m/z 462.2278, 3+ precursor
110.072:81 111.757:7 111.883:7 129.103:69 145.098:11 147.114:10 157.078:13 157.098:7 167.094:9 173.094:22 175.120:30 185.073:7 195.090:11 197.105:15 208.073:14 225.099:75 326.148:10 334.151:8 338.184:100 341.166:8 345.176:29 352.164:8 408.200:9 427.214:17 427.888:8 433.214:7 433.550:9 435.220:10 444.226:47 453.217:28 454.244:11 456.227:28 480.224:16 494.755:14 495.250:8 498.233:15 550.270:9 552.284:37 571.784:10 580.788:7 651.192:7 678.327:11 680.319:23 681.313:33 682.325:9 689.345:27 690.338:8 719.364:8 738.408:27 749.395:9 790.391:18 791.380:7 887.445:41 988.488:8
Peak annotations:
  175.120 y1
  338.184 y2
  453.217 y3
  552.284 y4
  689.345 y5
  345.176 y5 2+
  790.391 y6
  887.445 y7
  444.226 y7 2+
  988.488 y8
  494.755 y8 2+
  580.788 y10 2+
  225.099 b2
  326.148 b3
  498.233 b5
  435.220 y7-H2O 2+
  571.784 y10-H2O 2+
  480.224 b5-H2O
  678.327 b7-H2O
  408.200 b8-H2O 2+
  197.105 a2
  456.227 precursor-H2O 3+
  145.098 int(TA-CO)
  173.094 int(TA)
  352.164 int(HVN[+0.9840])
  550.270 int(PTHVN[+0.9840])
  110.072 immonium H
Shortlist: {"SHTATPTHVN[+0.9840]YR": 0.99}
Elemental formula: C59H89N19O20 | Precursor mass error: +6.1 ppm | Share of listed intensity explained: 66% | Bond coverage: 10 of 11 | From protein: Purine nucleoside phosphorylase (mtnP, A0A4P6HMP7) | Location: 55-66 | Precursor neutral mass: 1383.662 Da | Residues the ladder does not order: S1-H2

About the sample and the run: Conditions of this sample: material: cells; genotype: wild type; treatment: electron donor: methanol; dose: 20 mM; medium: sulfate basal medium with cobalt and vitamin B12; time: mid-exponential phase. The protease here was trypsin. Instrument: Orbitrap Exploris 480; fragmentation: HCD.